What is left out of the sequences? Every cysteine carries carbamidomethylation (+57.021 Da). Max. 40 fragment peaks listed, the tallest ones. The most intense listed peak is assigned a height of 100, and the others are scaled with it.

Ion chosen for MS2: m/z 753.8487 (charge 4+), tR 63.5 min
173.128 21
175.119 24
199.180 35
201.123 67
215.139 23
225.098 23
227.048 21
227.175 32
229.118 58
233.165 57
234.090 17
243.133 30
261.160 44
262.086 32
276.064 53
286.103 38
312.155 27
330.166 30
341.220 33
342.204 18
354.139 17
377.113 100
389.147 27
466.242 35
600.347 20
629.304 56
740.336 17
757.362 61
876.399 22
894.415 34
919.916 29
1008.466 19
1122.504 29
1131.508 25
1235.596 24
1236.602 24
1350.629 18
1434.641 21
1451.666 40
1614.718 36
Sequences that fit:
1) TCDLLLESIESHYTDLNNHQYYQR 0.99
Calculated mass: 3011.3719 Da
Precursor error: -2.1 ppm
Share of listed intensity explained: 82%
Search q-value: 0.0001
Protein match: Eukaryotic translation initiation factor 3 subunit H (MMYC01_200896, A0A175WEG5)
Position in protein: 270-293
Organism: Madurella mycetomatis
Peaks accounted for:
| m/z | ion |
|---|---|
| 377.11 | b3 |
| 201.12 | SI internal |
| 757.36 | y5 |
| 229.12 | DL internal |
| 629.30 | y4 |
| 276.06 | CD internal |
| 1451.67 | y11 |
| 1614.72 | y12 |
| 466.24 | y3 |
| 199.18 | LL-CO internal |
| 894.42 | y6 |
| 227.18 | LL internal |
| 262.09 | b2 |
| 330.17 | LES internal |
| 243.13 | LE internal |
| 1122.50 | y8 |
| 919.92 | y14++ |
| 312.16 | LES-H2O internal |
| 389.15 | CDL internal |
| 1236.60 | y9 isotope |
| 1235.60 | y9 |
| 175.12 | y1 |
| 215.14 | LE-CO internal |
| 225.10 | SH internal |
| 876.40 | y13++ |
| 1434.64 | y11-NH3 |
| 173.13 | SI-CO internal |
| 1008.47 | y7 |
| 342.20 | DLL internal |
| 1350.63 | y10 |
| 234.09 | a2 |
| 740.34 | y5-NH3 |
| 354.14 | ESH internal |

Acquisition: Source species: Madurella mycetomatis. Experimental condition: strain: MM55; material: mycelia; treatment: iron limitation; time: 7 days; medium: iron-deplete yeast nitrogen base with glucose and glutamine, pH 6.5; extract: SDS lysate, FASP tryptic digest. Protein digestion was performed with trypsin. Peptides were fragmented with HCD and the spectra were recorded on Q Exactive.